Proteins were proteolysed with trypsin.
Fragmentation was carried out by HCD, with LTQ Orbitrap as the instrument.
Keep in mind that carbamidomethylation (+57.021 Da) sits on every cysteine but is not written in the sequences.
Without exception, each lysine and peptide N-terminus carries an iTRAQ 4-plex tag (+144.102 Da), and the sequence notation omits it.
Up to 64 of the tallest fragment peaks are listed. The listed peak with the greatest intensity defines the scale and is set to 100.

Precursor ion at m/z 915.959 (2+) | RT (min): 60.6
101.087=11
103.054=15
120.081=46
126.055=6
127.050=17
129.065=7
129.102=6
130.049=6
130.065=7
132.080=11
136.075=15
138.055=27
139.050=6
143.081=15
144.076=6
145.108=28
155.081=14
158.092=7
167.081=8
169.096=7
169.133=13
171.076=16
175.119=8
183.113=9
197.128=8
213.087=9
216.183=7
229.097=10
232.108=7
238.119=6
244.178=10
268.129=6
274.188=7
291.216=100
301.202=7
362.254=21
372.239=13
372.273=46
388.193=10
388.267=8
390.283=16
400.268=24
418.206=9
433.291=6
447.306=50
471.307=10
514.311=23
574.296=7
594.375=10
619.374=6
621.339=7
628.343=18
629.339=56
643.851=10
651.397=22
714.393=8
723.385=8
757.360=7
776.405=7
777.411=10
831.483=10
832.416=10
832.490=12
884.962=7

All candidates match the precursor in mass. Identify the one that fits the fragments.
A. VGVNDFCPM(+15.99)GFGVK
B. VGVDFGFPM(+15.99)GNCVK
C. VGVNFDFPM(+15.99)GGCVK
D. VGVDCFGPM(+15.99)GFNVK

Option A, VGVNDFCPM(+15.99)GFGVK. Matching b and y ions: 11 for A, 5 for B, 7 for C and 6 for D.

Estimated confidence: confident
Explained peaks: 120.08 = imm. F; 145.11 = whole tag; 216.18 = a1; 244.18 = b1; 274.19 = y1-17; 291.22 = y1; 301.20 = b2; 372.27 = a3; 390.28 = y2; 400.27 = b3; 447.31 = y3; 514.31 = b4; 594.38 = y4; 629.34 = b5; 651.40 = y5; 757.36 = y12-17^2; 776.41 = b6; 831.48 = y7-64